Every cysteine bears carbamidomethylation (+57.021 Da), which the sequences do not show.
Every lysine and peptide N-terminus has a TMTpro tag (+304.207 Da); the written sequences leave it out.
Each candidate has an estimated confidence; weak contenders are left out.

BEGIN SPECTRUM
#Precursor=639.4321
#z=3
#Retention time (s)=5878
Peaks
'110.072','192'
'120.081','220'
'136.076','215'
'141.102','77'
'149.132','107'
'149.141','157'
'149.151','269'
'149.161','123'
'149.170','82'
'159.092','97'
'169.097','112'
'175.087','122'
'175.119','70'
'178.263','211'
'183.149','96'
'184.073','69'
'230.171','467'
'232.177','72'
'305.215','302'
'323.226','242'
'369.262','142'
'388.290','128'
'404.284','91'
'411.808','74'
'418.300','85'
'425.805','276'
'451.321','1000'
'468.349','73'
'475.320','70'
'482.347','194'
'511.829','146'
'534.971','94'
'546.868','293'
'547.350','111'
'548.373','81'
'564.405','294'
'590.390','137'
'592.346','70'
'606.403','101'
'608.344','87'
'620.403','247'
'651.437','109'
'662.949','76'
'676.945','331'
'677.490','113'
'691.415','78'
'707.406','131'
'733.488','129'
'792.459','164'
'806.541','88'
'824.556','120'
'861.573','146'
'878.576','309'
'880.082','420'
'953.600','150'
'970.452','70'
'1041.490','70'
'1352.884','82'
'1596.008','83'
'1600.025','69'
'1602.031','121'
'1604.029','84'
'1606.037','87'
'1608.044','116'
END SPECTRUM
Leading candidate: KLIEFLLK
Estimated confidence: 99%
Other contenders: none
Mods: only the fixed ones
Elemental formula: C74[13C]21H161N13[15N]6O20
Theoretical neutral mass: 1915.2692 Da
Error: +2.8 ppm
Share of listed intensity explained: 39%
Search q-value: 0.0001
Order not fixed by the main ion series: none
Interpreted peaks:
ion	m/z
y1	451.321
y2	564.405
y3	677.490
y4	824.556
y5	953.600
y7++	590.390
b1++	369.262
b2++	425.805
b3++	482.347
b4++	546.868
b5++	620.403
b6	1352.884
b6++	676.945
b7++	733.488
Imm-F	120.081
cleaved tag	305.215

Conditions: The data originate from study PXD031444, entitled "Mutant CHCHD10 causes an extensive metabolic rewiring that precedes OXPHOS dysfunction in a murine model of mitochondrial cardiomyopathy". Species of origin: Mus musculus. The sample: material: heart. The proteins underwent trypsin digestion. Instrument: Orbitrap Fusion Lumos; fragmentation: HCD.